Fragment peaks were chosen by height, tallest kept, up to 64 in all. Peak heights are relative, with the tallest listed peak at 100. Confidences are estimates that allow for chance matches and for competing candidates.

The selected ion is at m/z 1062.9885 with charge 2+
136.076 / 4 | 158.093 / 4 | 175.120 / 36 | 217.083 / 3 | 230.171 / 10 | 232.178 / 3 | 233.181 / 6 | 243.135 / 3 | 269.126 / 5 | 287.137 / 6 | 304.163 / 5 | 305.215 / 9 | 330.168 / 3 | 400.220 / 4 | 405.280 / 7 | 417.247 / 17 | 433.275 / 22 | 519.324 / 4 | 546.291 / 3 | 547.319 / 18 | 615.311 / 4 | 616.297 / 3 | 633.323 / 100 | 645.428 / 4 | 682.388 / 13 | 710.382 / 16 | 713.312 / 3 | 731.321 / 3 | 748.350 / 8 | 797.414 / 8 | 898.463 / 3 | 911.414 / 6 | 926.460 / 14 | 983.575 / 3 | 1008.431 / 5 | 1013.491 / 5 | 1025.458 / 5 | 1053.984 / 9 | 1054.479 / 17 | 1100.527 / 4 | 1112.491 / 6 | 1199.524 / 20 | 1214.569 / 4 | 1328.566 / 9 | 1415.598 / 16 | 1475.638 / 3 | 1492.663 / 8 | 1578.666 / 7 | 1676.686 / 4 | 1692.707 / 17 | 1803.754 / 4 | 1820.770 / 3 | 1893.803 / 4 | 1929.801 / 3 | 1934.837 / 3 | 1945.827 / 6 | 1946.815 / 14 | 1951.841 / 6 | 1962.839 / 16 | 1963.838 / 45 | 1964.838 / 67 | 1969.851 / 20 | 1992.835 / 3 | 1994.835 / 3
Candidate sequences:
- [TMTpro]-QNYSESSNYDSELER, probability 0.99
Precursor error: +2.7 ppm
Share of listed intensity explained: 66%
Bonds covered: 14 of 14
Peak annotations:
- 136.076: Y immonium
- 158.093: y1-NH3
- 175.120: y1
- 217.083: SE internal
- 243.135: EL internal
- 287.137: y2-NH3
- 304.163: y2
- 305.215: whole tag
- 330.168: SEL internal
- 400.220: y3-NH3
- 405.280: a1
- 417.247: y3
- 433.275: b1
- 519.324: a2
- 546.291: y4
- 547.319: b2
- 615.311: y5-H2O
- 616.297: y5-NH3
- 633.323: y5
- 682.388: a3
- 710.382: b3
- 731.321: y6-NH3
- 748.350: y6
- 797.414: b4
- 898.463: a5
- 911.414: y7
- 926.460: b5
- 1008.431: y8-NH3
- 1013.491: b6
- 1025.458: y8
- 1053.984: precursor-H2O 2+
- 1054.479: precursor-NH3 2+
- 1100.527: b7
- 1112.491: y9
- 1199.524: y10
- 1214.569: b8
- 1328.566: y11
- 1415.598: y12
- 1475.638: b10-NH3
- 1492.663: b10
- 1578.666: y13
- 1692.707: y14

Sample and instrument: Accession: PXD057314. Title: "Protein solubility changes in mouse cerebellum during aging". The sample was prepared from Mus musculus. Sample conditions: run type: fraction series; material: cerebellum; fraction: 20. Proteins were cut into peptides with trypsin. Instrument used: Orbitrap Exploris 480. Fragmentation used: HCD.